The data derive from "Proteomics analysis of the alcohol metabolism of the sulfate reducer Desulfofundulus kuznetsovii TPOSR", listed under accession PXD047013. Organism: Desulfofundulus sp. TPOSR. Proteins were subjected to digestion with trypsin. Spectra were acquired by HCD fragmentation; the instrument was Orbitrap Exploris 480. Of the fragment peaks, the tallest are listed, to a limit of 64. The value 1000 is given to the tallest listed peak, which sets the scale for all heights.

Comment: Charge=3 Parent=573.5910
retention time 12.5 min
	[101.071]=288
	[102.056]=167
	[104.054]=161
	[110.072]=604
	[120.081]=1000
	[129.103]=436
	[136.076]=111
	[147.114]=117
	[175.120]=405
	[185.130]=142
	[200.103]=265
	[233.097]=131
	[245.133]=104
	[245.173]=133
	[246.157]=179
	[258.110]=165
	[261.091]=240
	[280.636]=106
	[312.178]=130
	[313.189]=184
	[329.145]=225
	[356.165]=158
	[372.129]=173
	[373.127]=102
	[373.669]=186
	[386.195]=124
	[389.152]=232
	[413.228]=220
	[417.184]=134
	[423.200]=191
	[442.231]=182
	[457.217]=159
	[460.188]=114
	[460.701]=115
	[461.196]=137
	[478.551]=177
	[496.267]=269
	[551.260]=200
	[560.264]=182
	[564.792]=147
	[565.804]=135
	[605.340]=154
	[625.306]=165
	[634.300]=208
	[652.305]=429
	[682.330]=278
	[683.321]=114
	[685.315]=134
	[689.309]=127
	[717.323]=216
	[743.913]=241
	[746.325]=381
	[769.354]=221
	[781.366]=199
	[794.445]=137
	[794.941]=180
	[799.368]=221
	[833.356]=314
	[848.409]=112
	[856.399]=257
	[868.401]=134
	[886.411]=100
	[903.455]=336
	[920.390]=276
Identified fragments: [(175.120, "y1 +R"), (312.178, "y2 +H"), (413.228, "y3 +T"), (560.264, "y4 +M[+15.9949]"), (280.636, "y4++"), (689.309, "y5 +E"), (746.325, "y6 +G"), (373.669, "y6++"), (833.356, "y7 +S"), (417.184, "y7++"), (920.390, "y8 +S"), (460.701, "y8++"), (717.323, "y13++"), (478.551, "y13+++"), (423.200, "b4"), (551.260, "b6 +GA"), (652.305, "b7 +T"), (799.368, "b8 +F"), (886.411, "b9 +S"), (496.267, "y4-CH4SO"), (625.306, "y5-CH4SO"), (682.330, "y6-CH4SO"), (856.399, "y8-CH4SO"), (685.315, "y13-CH4SO++"), (634.300, "b7-H2O"), (781.366, "b8-H2O"), (868.401, "b9-H2O"), (102.056, "imm(E)"), (104.054, "imm(M)"), (110.072, "imm(H)"), (120.081, "imm(F)")]
Best hit: DGIHGATFSSGEM[+15.9949]THR (0.99)
PTMs: oxidation on M13
Monoisotopic mass: 1717.7478 Da
Mass error: +1.9 ppm
Bond coverage: 12 of 15
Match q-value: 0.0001
Neutral mass: 1717.751 Da